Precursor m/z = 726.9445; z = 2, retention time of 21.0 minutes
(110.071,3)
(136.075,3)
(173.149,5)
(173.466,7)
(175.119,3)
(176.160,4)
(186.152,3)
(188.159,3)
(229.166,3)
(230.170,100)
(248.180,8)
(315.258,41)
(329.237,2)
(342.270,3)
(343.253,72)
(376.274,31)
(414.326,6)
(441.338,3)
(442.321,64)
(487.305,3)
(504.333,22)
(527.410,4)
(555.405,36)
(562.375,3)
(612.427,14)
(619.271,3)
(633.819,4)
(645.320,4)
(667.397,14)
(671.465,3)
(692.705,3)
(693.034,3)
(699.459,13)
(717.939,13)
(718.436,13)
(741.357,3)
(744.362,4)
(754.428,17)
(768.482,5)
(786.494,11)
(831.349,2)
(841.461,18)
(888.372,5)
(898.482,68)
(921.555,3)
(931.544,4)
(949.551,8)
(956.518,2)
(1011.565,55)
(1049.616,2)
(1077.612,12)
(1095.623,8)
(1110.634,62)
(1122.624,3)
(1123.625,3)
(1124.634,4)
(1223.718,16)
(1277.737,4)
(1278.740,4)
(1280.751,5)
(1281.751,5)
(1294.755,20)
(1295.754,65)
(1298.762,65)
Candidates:
1. [TMT6plex]-IVLGSSYQK[TMT6plex]: 99%
Mods: a TMT 6/10/11-plex tag on the N-terminus and a TMT 6/10/11-plex tag on K9
Mass error: -0.6 ppm
Explained intensity: 72%
Backbone bonds with an ion: 8 of 8
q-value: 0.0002
Source protein: Tyrosine--tRNA ligase (CTHT_0045260, G0S9B8)
Location: 117-125
Precursor neutral mass: 1451.874 Da
Order not fixed by the main ion series: none
Fragment matches: 136.08 [Y immonium] | 230.17 [cleaved tag] | 315.26 [a1] | 343.25 [b1] | 376.27 [y1] | 414.33 [a2] | 442.32 [b2] | 487.31 [y2-NH3] | 504.33 [y2] | 527.41 [a3] | 555.41 [b3] | 612.43 [b4] | 667.40 [y3] | 671.47 [a5] | 699.46 [b5] | 717.94 [p-H2O 2+] | 718.44 [p-NH3 2+] | 754.43 [y4] | 768.48 [b6-H2O] | 786.49 [b6] | 841.46 [y5] | 898.48 [y6] | 921.56 [a7] | 931.54 [b7-H2O] | 949.55 [b7] | 1011.57 [y7] | 1049.62 [a8] | 1077.61 [b8] | 1110.63 [y8]

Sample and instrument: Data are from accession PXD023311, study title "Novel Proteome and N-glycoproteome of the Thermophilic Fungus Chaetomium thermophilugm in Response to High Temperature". The sample was obtained from Thermochaetoides thermophila. Recorded for this sample: strain: CGMCC 3.17990; material: mycelium; medium: CCM medium; time: 3 days growth; temperature: 30, 50 and 55 °C mixed in one TMT set; fraction: 9. The proteins were cleaved with trypsin. Instrument and fragmentation method: Q Exactive Plus, HCD.